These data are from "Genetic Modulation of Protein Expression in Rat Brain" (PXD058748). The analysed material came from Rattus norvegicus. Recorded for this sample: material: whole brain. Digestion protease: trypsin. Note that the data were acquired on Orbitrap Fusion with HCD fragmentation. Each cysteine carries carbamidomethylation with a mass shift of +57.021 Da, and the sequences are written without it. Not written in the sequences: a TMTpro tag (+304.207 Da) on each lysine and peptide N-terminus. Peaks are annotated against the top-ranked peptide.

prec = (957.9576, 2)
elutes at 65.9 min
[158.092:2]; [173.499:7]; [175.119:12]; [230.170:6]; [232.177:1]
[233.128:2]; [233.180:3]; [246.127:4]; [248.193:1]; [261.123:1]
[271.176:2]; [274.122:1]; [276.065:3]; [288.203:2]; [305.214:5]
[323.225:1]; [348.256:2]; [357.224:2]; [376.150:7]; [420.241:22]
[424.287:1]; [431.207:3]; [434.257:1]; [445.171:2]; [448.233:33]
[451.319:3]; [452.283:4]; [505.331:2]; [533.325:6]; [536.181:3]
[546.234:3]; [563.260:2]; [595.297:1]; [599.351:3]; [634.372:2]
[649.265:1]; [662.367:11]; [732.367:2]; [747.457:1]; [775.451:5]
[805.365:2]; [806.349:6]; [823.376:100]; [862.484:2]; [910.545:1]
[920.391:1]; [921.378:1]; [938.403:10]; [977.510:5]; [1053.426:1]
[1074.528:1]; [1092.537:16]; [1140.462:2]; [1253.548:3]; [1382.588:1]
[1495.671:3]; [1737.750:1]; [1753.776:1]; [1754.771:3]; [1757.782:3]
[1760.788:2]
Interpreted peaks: y_1-NH3 = 158.092, y_1 = 175.119, int. PY-CO = 233.128, int. CI-CO = 246.127, int. PY = 261.123, y_2-NH3 = 271.176, int. CI = 274.122, int. DC = 276.065, y_2 = 288.203, cleaved tag = 305.214, int. DPY = 376.150, b_1 = 420.241, y_3-NH3 = 431.207, y_3 = 448.233, a_2 = 505.331, b_2 = 533.325, int. PYDC = 536.181, y_4-NH3 = 546.234, y_4 = 563.260, a_3 = 634.372, int. PYDCI = 649.265, b_3 = 662.367, a_4 = 747.457, b_4 = 775.451, y_6-H2O = 805.365, y_6-NH3 = 806.349, y_6 = 823.376, b_5 = 862.484, y_7-H2O = 920.391, y_7-NH3 = 921.378, y_7 = 938.403, b_6 = 977.510, y_8 = 1053.426, b_7-H2O = 1074.528, b_7 = 1092.537, y_9 = 1140.462, y_10 = 1253.548, y_11 = 1382.588, y_12 = 1495.671
Interpretation: DIELSDDPYDCIR
Reliability: almost certain
Precursor mass error: +0.3 ppm | Matched intensity: 85% | Protein: Ribosomal RNA-processing protein 42 (Exosc7, A0ABK0M8G9) | Neutral mass: 1913.901 Da